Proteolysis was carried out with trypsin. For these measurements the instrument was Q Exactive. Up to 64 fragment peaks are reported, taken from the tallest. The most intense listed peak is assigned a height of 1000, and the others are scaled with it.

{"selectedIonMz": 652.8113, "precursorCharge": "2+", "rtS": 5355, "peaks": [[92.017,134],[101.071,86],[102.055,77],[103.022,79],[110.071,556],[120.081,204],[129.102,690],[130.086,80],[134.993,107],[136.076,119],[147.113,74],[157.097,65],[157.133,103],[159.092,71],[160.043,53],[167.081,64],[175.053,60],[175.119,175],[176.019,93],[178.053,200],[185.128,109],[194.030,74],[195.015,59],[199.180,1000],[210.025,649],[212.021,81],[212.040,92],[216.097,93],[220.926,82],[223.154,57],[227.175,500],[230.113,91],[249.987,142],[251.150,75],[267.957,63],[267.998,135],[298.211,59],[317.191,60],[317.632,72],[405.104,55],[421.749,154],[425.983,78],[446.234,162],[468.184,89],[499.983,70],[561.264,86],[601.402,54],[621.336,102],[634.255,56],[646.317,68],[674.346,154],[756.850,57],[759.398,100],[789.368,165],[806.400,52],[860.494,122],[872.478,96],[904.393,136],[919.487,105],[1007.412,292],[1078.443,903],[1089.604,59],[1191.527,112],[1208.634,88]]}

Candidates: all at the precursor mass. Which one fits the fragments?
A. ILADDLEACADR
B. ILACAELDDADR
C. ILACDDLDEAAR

C fits best. The number of matched b and y ions is 6 for A, 7 for B and 12 for C.

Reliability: secure, 99%
Fragment assignments: 199.180 = a2, 1078.443 = y10, 227.175 = b2, 1007.412 = y9, 175.119 = y1, 789.368 = y7, 446.234 = y4, 674.346 = y6, 904.393 = y8, 1191.527 = y11, 561.264 = y5, 102.055 = imm(E), 317.191 = y3, 298.211 = b3, 405.104 = int. ACDD